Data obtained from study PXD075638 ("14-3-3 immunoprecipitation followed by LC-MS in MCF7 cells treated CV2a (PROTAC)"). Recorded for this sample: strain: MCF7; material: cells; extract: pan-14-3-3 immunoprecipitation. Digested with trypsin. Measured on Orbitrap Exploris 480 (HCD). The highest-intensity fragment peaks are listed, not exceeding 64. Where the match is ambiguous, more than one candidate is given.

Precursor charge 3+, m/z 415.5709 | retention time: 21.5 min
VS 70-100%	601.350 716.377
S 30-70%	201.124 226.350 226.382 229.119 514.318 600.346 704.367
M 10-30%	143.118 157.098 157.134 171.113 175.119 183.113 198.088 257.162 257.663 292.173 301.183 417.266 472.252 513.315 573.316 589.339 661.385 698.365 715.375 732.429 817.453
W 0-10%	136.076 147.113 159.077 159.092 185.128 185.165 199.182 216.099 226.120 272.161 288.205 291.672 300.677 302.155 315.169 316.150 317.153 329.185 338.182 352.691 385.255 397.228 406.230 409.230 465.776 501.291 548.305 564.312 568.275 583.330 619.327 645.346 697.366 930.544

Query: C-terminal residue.
Arginine, i.e. R.

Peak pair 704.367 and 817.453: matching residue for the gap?
Delta = 113.086; match: leucine or isoleucine (L/I) (residue mass 113.084).

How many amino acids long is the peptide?
Length: 12 residues.

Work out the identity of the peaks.
175.12 y1+ +R; 589.34 y5+; 704.37 y6+ +D; 352.69 y6++; 817.45 y7+ +L; 409.23 y7++; 930.54 y8+ +L; 465.78 y8++; 501.29 y9++ +A; 573.32 y11++ +GS; 157.10 b2+ +VG; 315.17 b4+ +SA; 564.31 y11-H2O++; 226.12 b3-H2O+

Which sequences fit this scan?
1. VGSALLDTANKR, probability 99%

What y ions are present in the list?
y1, y5, y6, y7, y8, y9 and y11.

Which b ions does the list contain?
b2 and b4.

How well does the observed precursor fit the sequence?
Since the calculated m/z is 415.5701, the error works out to +1.9 ppm.

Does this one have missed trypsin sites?
1 left uncut: after K11.